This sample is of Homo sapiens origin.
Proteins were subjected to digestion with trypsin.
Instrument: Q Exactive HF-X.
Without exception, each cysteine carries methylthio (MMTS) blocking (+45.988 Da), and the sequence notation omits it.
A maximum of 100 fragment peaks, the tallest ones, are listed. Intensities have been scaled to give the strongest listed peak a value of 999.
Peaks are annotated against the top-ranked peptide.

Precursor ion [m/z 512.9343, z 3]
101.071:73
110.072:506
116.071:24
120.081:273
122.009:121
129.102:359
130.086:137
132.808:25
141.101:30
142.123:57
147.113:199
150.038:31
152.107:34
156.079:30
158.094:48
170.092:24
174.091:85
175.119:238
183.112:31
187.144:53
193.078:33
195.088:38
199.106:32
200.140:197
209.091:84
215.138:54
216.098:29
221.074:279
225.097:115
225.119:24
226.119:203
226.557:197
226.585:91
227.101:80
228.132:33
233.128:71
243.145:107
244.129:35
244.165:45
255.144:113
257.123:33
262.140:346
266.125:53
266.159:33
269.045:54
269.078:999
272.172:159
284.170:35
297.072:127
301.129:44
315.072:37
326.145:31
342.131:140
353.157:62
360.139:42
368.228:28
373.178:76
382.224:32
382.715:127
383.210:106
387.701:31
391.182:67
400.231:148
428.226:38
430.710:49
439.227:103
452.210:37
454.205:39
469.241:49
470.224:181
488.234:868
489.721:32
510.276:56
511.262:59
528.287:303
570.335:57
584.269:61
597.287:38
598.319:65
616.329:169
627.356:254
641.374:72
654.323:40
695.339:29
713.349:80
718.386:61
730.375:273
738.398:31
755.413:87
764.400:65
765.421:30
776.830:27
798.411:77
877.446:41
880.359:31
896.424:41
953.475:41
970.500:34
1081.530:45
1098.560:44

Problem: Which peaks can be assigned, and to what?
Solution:
immonium Q: 101.071
immonium H: 110.072
y1-NH3: 158.094
y1: 175.119
a2: 187.144
b2: 215.138
y2-NH3: 255.144
y2: 272.172
TSH internal: 326.145
SHQ internal: 353.157
y3-NH3: 383.210
y3: 400.231
b4: 439.227
TSHQ internal: 454.205
y4-H2O: 510.276
y4-NH3: 511.262
y4: 528.287
y5: 641.374
b6: 654.323
y6-NH3: 738.398
y6: 755.413
b8: 896.424
y8-NH3: 953.475
y8: 970.500
y9-NH3: 1081.530
y9: 1098.560

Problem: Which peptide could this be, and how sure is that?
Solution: LTSHQSQNLQQPR
Est. probability: 99%

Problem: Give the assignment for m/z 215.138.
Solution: The peak at m/z 215.138 is assigned to b2, which represents the first 2 residues (LT), charge 1+.

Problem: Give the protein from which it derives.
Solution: E3 ubiquitin-protein ligase RFWD3 (RFWD3, Q6PCD5), residues 403 to 415.

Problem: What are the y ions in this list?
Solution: y1, y2, y3, y4, y5, y6, y8 and y9.